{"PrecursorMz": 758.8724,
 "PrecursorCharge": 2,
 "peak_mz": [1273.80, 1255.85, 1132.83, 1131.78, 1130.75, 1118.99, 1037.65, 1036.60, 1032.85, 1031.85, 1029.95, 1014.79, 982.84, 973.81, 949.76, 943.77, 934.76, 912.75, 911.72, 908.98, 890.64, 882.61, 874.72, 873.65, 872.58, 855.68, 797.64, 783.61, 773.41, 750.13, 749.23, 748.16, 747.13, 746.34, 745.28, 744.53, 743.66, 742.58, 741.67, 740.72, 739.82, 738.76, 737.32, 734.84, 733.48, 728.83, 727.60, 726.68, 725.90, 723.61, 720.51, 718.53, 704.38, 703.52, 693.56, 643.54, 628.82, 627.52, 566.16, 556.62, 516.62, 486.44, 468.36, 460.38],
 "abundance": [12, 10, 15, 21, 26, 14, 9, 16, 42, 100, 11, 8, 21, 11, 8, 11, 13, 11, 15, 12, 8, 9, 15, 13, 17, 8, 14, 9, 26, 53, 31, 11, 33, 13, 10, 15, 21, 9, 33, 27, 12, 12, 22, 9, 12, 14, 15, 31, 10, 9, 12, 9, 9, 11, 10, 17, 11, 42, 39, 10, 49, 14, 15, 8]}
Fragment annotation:
y5	556.62
y6	627.52
y7	726.68
y8	797.64
y9	911.72
y10	982.84
b6	720.51
b8	890.64
b12	1273.80
b6-NH3	703.52
b7-H2O	773.41
b8-H2O	872.58
b12-H2O	1255.85
precursor-H2O++	750.13
y7 M+1	727.60
y9 M+1	912.75
Best candidate: EM[+15.9949]EEANAVAAQLPK 99%
Modified residues: oxidation on M2; Formula: C63H105N17O24S; Calculated monoisotopic mass: 1515.7239 Da; Precursor mass error: +4.2 ppm; Explained intensity: 26%; Cleavages seen: 7 of 13; Neutral mass: 1515.730 Da; Order not shown by the fragments: E1-E4, A10-L12, P13-K14

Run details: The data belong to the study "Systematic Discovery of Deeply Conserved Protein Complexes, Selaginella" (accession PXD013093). Sample organism: Selaginella moellendorffii. The sample: run type: fraction series; material: green tissue; extract: native protein extract, size exclusion chromatography; fraction: SEC fraction 23. The protease used was trypsin. Mass spectrometer: Orbitrap Fusion Lumos. Fragment masses are of low resolution, good to about 0.5 m/z.